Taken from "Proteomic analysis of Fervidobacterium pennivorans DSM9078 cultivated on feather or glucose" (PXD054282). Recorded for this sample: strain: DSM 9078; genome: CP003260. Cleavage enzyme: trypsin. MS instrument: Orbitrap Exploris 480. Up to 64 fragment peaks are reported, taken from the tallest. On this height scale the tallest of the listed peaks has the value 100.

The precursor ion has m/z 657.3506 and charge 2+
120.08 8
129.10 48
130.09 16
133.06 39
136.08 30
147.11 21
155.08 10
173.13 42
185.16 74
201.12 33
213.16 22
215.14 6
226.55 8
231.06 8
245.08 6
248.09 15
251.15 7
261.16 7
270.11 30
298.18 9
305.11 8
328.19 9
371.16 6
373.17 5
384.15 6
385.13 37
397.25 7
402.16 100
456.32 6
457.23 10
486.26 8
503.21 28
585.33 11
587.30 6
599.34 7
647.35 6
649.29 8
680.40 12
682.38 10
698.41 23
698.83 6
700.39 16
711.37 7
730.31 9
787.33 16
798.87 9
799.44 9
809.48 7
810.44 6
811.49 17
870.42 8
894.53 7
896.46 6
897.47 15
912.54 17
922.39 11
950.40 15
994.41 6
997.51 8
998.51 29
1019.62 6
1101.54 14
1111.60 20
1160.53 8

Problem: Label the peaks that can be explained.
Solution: [(133.06, "y1"), (155.08, "int(PG)"), (185.16, "a2"), (213.16, "b2"), (215.14, "int(LT)"), (231.06, "y2-NH3"), (245.08, "int(DE)"), (248.09, "y2"), (270.11, "int(PGD)"), (305.11, "y3"), (328.19, "b3"), (371.16, "int(TPGD)"), (373.17, "int(DEK)"), (384.15, "y4-H2O"), (385.13, "y4-NH3"), (397.25, "b7-H2O 2+"), (402.16, "y4"), (456.32, "int(KILT)"), (457.23, "b4"), (486.26, "int(DEKI)"), (503.21, "y5"), (585.33, "b5"), (680.40, "b6-H2O"), (698.41, "b6"), (711.37, "y7-H2O"), (811.49, "b7"), (894.53, "b8-H2O"), (912.54, "b8"), (1101.54, "y10")]

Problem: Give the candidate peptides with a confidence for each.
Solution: LVDEKILTPGDN
Confidence in the match: 99%
Could also be: none close

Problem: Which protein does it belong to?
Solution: Maltose-binding periplasmic protein (Ferpe_0984, H9UC51), residues 218 to 229.

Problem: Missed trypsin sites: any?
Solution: Missed sites: 1, after K5.

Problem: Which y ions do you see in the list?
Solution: y1, y2, y3, y4, y5 and y10.

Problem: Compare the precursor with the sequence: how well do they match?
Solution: Expected m/z 657.3510; deviation -0.6 ppm.